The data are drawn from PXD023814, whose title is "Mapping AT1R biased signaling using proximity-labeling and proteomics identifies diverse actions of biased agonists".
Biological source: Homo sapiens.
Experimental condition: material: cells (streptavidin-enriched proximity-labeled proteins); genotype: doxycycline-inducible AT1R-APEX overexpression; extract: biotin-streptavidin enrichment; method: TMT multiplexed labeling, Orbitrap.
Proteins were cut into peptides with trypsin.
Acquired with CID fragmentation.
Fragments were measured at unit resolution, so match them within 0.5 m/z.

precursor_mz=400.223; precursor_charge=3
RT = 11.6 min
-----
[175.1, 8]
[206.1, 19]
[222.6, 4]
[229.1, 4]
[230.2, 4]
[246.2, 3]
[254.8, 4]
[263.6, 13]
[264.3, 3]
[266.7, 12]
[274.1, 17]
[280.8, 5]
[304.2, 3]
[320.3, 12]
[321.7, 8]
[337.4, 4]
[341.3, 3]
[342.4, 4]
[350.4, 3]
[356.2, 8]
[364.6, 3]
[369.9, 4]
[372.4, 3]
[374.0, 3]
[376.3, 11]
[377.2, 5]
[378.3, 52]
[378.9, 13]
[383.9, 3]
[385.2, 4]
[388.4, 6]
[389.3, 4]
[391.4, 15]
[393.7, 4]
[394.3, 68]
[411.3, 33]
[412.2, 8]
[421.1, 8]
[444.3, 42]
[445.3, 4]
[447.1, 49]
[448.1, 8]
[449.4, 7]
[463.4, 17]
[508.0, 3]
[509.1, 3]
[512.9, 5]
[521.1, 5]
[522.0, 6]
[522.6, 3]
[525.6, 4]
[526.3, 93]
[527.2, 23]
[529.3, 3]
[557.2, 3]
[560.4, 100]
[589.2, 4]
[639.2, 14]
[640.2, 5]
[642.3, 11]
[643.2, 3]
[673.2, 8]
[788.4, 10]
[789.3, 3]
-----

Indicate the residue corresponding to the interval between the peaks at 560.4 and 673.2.
That is a gap of 112.8, so it matches leucine or isoleucine (L/I) (residue mass 113.1).

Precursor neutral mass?
First m/z − 1.00728, then × 3: 1197.647 Da.

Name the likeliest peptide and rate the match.
1. (+229.16)-GC(+57.02)LLDHVR (prob. 99%)

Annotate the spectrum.
175.1 = y1, 274.1 = y2, 411.3 = y3, 206.1 = y3 2+, 526.3 = y4, 263.6 = y4 2+, 639.2 = y5, 320.3 = y5 2+, 447.1 = b2, 560.4 = b3, 673.2 = b4, 788.4 = b5, 463.4 = b6 2+, 394.3 = precursor-H2O 3+, 412.2 = y3 isotope, 448.1 = b2 isotope, 527.2 = y4 isotope, 640.2 = y5 isotope, 789.3 = b5 isotope